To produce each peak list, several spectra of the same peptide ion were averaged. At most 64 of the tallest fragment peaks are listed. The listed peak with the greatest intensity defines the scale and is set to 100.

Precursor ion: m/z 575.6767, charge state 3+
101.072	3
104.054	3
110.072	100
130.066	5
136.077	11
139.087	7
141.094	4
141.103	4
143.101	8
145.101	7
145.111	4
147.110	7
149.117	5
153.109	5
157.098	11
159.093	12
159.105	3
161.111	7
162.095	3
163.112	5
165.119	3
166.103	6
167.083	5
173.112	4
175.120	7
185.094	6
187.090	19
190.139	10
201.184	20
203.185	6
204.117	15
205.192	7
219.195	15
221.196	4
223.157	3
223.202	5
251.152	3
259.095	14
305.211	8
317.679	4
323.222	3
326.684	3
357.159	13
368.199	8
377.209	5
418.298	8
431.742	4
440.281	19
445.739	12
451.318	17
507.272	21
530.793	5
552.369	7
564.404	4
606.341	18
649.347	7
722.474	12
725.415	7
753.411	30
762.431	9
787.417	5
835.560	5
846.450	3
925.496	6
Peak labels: y1 +K[iTRAQ8plex] (451.318) | y2 +T (552.369) | y4 +GL (722.474) | y5 +L (835.560) | b2 +[iTRAQ8plex]-SD (507.272) | b3 +V (606.341) | b4 +F (753.411) | b5++ +H (445.739) | b7++ +LG (530.793) | a4 (725.415) | imm H (110.072) | tag ion (305.211)
Best candidate: [iTRAQ8plex]-SDVFHLGLTK[iTRAQ8plex], confident
Formula: C65[13C]14H129N19[15N]2O21; Monoisotopic mass: 1724.0082 Da; Share of listed intensity explained: 39%; Bond coverage: 8 of 9; Protein's organism: Escherichia coli; Order not shown by the fragments: S1-D2

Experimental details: The sample was prepared from Escherichia coli. Acquired with HCD fragmentation.